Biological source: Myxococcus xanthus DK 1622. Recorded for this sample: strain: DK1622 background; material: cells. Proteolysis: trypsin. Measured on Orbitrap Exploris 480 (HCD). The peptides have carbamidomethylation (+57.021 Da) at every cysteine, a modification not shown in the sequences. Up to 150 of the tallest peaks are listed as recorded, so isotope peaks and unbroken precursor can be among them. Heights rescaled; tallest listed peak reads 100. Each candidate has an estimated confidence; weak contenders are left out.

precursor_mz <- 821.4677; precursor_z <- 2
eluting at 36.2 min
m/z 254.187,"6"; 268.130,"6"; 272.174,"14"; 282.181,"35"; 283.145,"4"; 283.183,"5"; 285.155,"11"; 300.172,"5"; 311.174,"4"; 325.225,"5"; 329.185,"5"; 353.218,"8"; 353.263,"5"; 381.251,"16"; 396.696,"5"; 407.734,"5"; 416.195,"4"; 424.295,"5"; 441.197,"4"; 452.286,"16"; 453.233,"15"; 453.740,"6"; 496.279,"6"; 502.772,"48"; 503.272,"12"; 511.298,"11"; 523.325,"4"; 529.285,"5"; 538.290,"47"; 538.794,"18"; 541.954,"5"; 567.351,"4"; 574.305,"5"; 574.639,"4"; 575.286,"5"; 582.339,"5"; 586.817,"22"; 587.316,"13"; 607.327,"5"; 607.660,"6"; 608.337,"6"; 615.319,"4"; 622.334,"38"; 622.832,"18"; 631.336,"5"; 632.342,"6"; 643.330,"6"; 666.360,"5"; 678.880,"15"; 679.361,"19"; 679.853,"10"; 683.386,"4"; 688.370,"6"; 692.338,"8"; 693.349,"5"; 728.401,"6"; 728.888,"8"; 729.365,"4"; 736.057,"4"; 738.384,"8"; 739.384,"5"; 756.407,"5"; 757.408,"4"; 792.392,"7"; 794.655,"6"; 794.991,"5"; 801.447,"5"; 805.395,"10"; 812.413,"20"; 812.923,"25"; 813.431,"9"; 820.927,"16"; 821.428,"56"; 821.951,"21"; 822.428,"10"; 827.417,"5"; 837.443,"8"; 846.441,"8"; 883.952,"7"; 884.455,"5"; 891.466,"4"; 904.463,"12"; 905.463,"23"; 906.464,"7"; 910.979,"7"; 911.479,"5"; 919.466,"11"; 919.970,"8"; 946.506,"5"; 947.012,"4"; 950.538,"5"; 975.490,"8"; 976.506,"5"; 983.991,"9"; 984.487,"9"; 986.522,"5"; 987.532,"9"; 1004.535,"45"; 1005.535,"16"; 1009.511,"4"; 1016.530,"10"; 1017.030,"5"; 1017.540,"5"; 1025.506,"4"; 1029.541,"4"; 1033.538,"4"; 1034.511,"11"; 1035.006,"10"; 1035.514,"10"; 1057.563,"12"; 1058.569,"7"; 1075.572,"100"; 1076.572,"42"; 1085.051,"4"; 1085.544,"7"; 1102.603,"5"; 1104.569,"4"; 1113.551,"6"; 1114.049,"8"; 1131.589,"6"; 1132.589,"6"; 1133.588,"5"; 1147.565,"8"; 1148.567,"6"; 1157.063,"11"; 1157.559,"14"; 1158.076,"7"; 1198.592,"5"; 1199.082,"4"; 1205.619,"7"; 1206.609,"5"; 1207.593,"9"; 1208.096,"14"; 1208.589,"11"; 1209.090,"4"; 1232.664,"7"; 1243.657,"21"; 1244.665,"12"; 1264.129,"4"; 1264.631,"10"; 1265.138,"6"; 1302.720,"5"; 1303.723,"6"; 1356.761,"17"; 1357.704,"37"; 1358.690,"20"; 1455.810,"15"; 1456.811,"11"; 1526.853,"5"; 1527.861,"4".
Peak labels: 567.351 y6 | 632.342 b7 | 792.392 b8 | 396.696 b8^2 | 905.463 b9 | 453.233 b9^2 | 1004.535 b10 | 502.772 b10^2 | 1075.572 b11 | 538.290 b11^2 | 586.817 b12^2 | 1243.657 b13 | 622.334 b13^2 | 1356.761 b14 | 678.880 b14^2 | 1455.810 b15 | 728.401 b15^2 | 1526.853 b16 | 381.251 y4-H2O | 986.522 b10-H2O | 1057.563 b11-H2O | 529.285 b11-H2O^2 | 282.181 internal PAL | 285.155 internal AVGG | 353.218 internal APAL | 452.286 internal PALVA | 283.183 internal PAL 13C | 503.272 b10^2 13C | 538.794 b11^2 13C | 587.316 b12^2 13C | 622.832 b13^2 13C | 906.464 b9 13C | 1005.535 b10 13C | 1058.569 b11-H2O 13C | 1076.572 b11 13C | 1244.665 b13 13C | 1456.811 b15 13C | 1527.861 b16 13C
Candidates:
1) HPAVGGLCLVAPALVAP (prob. 90%)
Modified residues: only the fixed ones
Molecular formula: C75H124N20O19S
Precursor mass error: +8.3 ppm
Intensity explained: 45%
Species: Myxococcus xanthus
Measured neutral mass: 1640.921 Da
Order not fixed by the main ion series: H1-L7